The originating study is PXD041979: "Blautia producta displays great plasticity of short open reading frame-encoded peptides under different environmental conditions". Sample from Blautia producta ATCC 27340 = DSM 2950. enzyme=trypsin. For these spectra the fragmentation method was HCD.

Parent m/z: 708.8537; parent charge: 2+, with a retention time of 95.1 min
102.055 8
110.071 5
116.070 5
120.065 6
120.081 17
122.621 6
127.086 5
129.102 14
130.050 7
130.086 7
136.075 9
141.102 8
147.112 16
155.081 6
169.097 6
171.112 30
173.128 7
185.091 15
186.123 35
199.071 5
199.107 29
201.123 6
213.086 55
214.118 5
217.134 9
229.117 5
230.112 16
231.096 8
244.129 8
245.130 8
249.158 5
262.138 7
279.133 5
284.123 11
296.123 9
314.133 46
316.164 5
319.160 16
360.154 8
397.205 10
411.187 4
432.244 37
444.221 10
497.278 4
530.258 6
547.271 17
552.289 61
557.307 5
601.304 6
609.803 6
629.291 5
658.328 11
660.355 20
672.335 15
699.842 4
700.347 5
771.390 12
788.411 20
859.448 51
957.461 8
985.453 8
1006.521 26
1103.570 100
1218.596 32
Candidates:
- TPDPFAQLDLGDK 99%
PTMs: none
Theoretical neutral mass: 1415.6933 Da
Mass error: -0.3 ppm
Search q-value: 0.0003
From protein: L,D-transpeptidase family protein (GXM18_26150, A0ABX6JH24)
Position in protein: 143-155
Protein's organism: Blautia producta
Measured neutral mass: 1415.693 Da
Order not fixed by the main ion series: none
Peak annotations: 147.112: y1; 262.138: y2; 319.160: y3; 432.244: y4; 547.271: y5; 660.355: y6; 788.411: y7; 859.448: y8; 1006.521: y9; 1103.570: y10; 552.289: y10^2+; 1218.596: y11; 609.803: y11^2+; 658.328: y12^2+; 199.107: b2; 314.133: b3; 411.187: b4; 629.291: b6; 985.453: b9; 129.102: y1-H2O; 130.086: y1-NH3; 244.129: y2-H2O; 771.390: y7-NH3; 296.123: b3-H2O; 171.112: a2; 957.461: a9; 699.842: parent-H2O^2+; 185.091: int PD-CO; 201.123: int LD-CO; 213.086: int PD; 217.134: int PF-CO; 229.117: int LD; 245.130: int PF; 316.164: int PFA; 360.154: int DPF; 444.221: int PFAQ; 557.307: int PFAQL; 672.335: int PFAQLD; 120.081: Imm-F; 700.347: parent-H2O^2+ 13C